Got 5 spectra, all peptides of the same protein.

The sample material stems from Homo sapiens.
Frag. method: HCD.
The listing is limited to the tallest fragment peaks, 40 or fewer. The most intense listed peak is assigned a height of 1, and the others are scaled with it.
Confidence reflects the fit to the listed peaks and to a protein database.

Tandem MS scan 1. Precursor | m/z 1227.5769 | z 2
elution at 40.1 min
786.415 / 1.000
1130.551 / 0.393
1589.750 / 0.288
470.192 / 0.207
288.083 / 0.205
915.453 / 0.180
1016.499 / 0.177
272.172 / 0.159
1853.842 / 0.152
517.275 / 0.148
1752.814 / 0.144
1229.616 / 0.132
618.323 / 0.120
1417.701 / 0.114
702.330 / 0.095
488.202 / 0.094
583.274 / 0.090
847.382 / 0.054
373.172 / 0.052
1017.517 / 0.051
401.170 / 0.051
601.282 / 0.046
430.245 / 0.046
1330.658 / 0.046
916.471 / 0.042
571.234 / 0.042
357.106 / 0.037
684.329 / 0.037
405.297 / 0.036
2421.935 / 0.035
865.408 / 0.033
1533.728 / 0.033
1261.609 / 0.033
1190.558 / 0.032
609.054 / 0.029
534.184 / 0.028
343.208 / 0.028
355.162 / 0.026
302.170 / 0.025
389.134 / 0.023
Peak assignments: y2 +PR (272.172) | y3 +A (343.208) | y4 +S (430.245) | y5 +S (517.275) | y6 +T (618.323) | y8 +PA (786.415) | y9 +E (915.453) | y10 +T (1016.499) | y11 +N (1130.551) | y12 +V (1229.616) | y13 +T (1330.658) | y14 +S (1417.701) | y16 +GD (1589.750) | y17 +Y (1752.814) | y18 +T (1853.842) | b3 +DGD (288.083) | b4 +I (401.170) | b5 +S (488.202) | b6 +L (601.282) | b7 +T (702.330) | b8 +Y (865.408) | b5-18 (470.192) | b6-18 (583.274) | b7-18 (684.329) | b8-18 (847.382) | a4 (373.172) | internal SLT (302.170)
Suggested sequence: DGDISLTYGDSTVNTEPATSSAPR (99%)

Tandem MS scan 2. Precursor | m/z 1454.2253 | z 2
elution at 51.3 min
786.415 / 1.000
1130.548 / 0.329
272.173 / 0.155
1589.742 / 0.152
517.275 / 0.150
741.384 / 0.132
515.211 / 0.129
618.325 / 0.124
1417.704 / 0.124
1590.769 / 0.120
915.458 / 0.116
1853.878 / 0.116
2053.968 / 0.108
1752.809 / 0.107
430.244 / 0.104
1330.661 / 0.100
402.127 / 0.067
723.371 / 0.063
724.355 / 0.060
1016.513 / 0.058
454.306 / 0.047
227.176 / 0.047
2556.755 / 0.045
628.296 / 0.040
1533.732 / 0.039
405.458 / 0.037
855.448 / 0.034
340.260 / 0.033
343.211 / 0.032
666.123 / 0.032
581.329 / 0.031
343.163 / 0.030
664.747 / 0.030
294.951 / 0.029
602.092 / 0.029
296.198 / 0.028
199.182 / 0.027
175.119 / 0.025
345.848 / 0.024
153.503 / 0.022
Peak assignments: y1 +R (175.119) | y2 +P (272.173) | y3 +A (343.211) | y4 +S (430.244) | y5 +S (517.275) | y6 +T (618.325) | y8 +PA (786.415) | y9 +E (915.458) | y10 +T (1016.513) | y11 +N (1130.548) | y13 +TV (1330.661) | y14 +S (1417.704) | y16 +GD (1589.742) | y17 +Y (1752.809) | y18 +T (1853.878) | y20 +SL (2053.968) | b2 +LI (227.176) | b3 +L (340.260) | b4 +N (454.306) | b7 +DGD (741.384) | b7-18 (723.371) | b7-17 (724.355) | a2 (199.182) | internal LND (343.163) | internal NDGD (402.127)
Suggested sequence: LILNDGDISLTYGDSTVNTEPATSSAPR (99%)

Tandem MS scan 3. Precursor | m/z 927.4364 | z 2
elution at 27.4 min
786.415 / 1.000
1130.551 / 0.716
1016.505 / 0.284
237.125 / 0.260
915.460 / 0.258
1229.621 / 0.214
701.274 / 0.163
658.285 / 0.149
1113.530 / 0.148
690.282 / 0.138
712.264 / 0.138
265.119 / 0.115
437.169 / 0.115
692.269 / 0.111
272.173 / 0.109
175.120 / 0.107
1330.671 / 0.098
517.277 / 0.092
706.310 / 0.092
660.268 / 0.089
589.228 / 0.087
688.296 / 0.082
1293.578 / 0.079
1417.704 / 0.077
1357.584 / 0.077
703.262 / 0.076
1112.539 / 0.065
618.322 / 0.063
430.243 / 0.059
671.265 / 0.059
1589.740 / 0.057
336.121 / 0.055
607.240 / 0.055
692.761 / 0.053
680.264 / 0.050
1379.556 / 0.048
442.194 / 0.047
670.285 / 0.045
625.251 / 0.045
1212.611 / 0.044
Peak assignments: y1 +R (175.120) | y2 +P (272.173) | y4 +SA (430.243) | y5 +S (517.277) | y6 +T (618.322) | y8 +PA (786.415) | y9 +E (915.460) | y10 +T (1016.505) | y11 +N (1130.551) | y12 +V (1229.621) | y13 +T (1330.671) | y14 +S (1417.704) | y16 +GD (1589.740) | b2 +TY (265.119) | b4 +GD (437.169) | b6 +ST (625.251) | y11-18 (1112.539) | y11-17 (1113.530) | b6-18 (607.240) | b7-18 (706.310) | a2 (237.125) | internal YGD (336.121) | internal NTEP (442.194)
Suggested sequence: TYGDSTVNTEPATSSAPR (99%)

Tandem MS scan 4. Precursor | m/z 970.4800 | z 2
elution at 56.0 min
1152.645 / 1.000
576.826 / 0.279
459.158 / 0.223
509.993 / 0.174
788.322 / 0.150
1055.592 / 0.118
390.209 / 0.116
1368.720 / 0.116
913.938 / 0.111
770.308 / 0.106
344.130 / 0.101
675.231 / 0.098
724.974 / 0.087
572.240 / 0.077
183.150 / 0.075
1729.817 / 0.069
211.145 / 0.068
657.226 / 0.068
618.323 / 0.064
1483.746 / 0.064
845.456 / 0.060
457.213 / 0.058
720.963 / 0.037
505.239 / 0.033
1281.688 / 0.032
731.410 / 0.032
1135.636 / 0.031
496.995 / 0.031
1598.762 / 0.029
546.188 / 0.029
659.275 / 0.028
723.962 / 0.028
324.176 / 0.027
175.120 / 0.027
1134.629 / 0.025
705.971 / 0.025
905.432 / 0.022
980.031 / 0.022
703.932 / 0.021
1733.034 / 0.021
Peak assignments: y1 +R (175.120) | y3 +NT (390.209) | y4 +D (505.239) | y5 +L (618.323) | y6 +L (731.410) | y7 +N (845.456) | y9 +PL (1055.592) | y10 +P (1152.645) | y10^2 (576.826) | y11 +E (1281.688) | y12 +S (1368.720) | y13 +D (1483.746) | y14 +D (1598.762) | y15 +M (1729.817) | y16^2 +P (913.938) | b2 +LP (211.145) | b4 +MD (457.213) | b5 +D (572.240) | b6 +S (659.275) | b7 +E (788.322) | y10-18 (1134.629) | y16-17^2 (905.432) | b3-18 (324.176) | b7-18 (770.308) | a2 (183.150) | internal PMD (344.130) | internal PMDD (459.158) | internal PMDDS (546.188) | internal PMDDSE (675.231) | y10-18 M+1 (1135.636)
Suggested sequence: LPMDDSEPPLNLLDNTR (99%)

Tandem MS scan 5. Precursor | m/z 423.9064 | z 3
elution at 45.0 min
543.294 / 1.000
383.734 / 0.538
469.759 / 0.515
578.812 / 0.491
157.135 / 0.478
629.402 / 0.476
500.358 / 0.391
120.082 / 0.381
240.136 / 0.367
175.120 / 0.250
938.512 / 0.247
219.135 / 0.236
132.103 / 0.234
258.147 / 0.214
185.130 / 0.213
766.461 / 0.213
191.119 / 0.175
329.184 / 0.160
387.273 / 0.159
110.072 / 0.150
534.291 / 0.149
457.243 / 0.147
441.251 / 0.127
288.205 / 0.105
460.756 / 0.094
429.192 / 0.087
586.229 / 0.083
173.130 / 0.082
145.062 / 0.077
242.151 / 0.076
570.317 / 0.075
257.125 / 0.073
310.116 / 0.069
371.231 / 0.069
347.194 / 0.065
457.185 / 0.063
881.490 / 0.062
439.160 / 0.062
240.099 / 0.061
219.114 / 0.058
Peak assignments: y1 +R (175.120) | y2 +I (288.205) | y3 +V (387.273) | y4 +L (500.358) | y5 +E (629.402) | y6 +H (766.461) | y6^2 (383.734) | y7 +D (881.490) | y7^2 (441.251) | y8 +G (938.512) | y8^2 (469.759) | y9^2 +F (543.294) | y10^2 +A (578.812) | b2 +LA (185.130) | y8-18^2 (460.756) | y9-18^2 (534.291) | a2 (157.135) | internal AF-28 (191.119) | internal AF (219.114) | internal GDH (310.116) | internal GDHE (439.160) | internal FGDH (457.185) | immonium H (110.072) | immonium F (120.082)
Suggested sequence: LAFGDHELVIR (99%)

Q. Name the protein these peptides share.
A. Sodium/hydrogen exchanger 6 (SLC9A6, Q92581).

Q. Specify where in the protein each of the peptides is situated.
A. LILNDGDISLTYGDSTVNTEPATSSAPR (623-650), DGDISLTYGDSTVNTEPATSSAPR (627-650), TYGDSTVNTEPATSSAPR (633-650), LAFGDHELVIR (665-675), LPMDDSEPPLNLLDNTR (681-697).

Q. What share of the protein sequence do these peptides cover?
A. They cover 56 of 701 residues (8%).